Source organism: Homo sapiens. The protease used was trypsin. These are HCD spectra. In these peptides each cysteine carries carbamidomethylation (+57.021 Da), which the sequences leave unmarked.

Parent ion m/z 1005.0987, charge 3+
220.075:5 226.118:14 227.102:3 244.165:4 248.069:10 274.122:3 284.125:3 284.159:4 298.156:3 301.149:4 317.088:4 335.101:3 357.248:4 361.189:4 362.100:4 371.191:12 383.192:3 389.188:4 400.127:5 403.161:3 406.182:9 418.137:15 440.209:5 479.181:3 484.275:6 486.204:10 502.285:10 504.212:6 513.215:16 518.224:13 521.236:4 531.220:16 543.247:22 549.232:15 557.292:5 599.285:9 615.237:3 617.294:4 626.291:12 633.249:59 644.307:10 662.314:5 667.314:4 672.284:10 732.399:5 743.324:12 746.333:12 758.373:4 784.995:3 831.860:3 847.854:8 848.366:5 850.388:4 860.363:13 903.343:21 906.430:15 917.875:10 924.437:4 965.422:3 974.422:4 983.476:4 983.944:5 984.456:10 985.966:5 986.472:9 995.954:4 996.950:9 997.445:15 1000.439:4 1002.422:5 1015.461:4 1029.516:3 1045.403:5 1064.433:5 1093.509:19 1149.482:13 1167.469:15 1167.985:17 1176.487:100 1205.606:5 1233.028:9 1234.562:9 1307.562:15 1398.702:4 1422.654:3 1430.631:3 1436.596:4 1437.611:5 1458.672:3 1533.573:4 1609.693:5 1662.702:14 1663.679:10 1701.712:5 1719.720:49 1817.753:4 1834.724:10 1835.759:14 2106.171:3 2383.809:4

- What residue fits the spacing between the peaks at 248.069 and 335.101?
  The gap is 87.032, which matches serine (S), residue mass 87.032.

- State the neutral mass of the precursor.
  Taking the proton mass 1.00728 off the m/z and then multiplying by 3 gives 3012.274 Da.

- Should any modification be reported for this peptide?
  Yes, it is modified: deamidation on N12.

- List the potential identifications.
  1. CSSTLLPGAYEN(deam)GPEEGTFVCAEHCAR - 99%

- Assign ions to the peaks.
  406.182	y3
543.247	y4
672.284	y5
743.324	y6
903.343	y7
1002.422	y8
1149.482	y9
1307.562	y11
1436.596	y12
1662.702	y14
831.860	y14^2
1719.720	y15
860.363	y15^2
1834.724	y16
917.875	y16^2
1176.487	y21^2
1233.028	y22^2
248.069	b2
335.101	b3
549.232	b5
662.314	b6
1701.712	y15-H2O
1167.469	y21-H2O^2
1167.985	y21-NH3^2
317.088	b3-H2O
418.137	b4-H2O
531.220	b5-H2O
644.307	b6-H2O
1430.631	b14-H2O
220.075	a2
521.236	a5
226.118	int. PGA
227.102	int. PE
284.125	int. GPE
518.224	int. PGAYE
633.249	int. PGAYEN(deam)
1437.611	y12 iso1

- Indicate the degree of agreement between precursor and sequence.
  +1.8 ppm, based on a calculated m/z of 1005.0969.

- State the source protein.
  MICAL-like protein 1 (MICALL1, Q8N3F8), residues 194 to 220.

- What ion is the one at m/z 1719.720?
  The peak at m/z 1719.720 is y15: the last 15 residues (GPEEGTFVCAEHCAR), charge 1+.

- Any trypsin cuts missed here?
  No missed sites.